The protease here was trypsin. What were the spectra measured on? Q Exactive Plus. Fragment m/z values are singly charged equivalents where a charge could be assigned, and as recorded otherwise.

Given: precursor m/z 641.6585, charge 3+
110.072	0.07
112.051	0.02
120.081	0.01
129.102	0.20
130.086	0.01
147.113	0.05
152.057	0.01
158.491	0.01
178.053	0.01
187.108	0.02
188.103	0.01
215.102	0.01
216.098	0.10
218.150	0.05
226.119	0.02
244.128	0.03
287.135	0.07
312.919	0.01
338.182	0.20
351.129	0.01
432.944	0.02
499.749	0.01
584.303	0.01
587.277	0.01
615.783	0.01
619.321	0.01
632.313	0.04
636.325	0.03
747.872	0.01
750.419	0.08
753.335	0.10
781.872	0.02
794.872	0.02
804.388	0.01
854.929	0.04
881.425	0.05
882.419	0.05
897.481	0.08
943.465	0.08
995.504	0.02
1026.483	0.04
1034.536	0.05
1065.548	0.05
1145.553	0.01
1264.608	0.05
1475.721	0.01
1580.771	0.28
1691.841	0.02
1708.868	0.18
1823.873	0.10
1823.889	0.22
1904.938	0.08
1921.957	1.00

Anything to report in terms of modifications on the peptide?
Negative.

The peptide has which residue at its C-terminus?
Lysine (K)

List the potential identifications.
VDKSQETTHFGFQTVAK
Probability correct: 0.99

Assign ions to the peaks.
1580.771: y14, 1823.889: y16, 129.102: y1-H2O, 1708.868: y15, 750.419: y7, 897.481: y8, 110.072: immonium H, 218.150: y2, 147.113: y1, 1034.536: y9, 854.929: y15++, 1026.483: b9, 781.872: y14-H2O++, 1691.841: y15-NH3, 187.108: a2, 794.872: b14-H2O++, 120.081: immonium F, 587.277: b10++, 1475.721: y13-H2O, 215.102: b2, 130.086: y1-NH3, 615.783: b11++

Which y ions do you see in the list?
y1, y2, y7, y8, y9, y14, y15 and y16.

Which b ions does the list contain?
b2, b9, b10 and b11.

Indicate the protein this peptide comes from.
Ubiquinone/menaquinone biosynthesis C-methyltransferase UbiE (ubiE, P0A888), residues 2 to 18.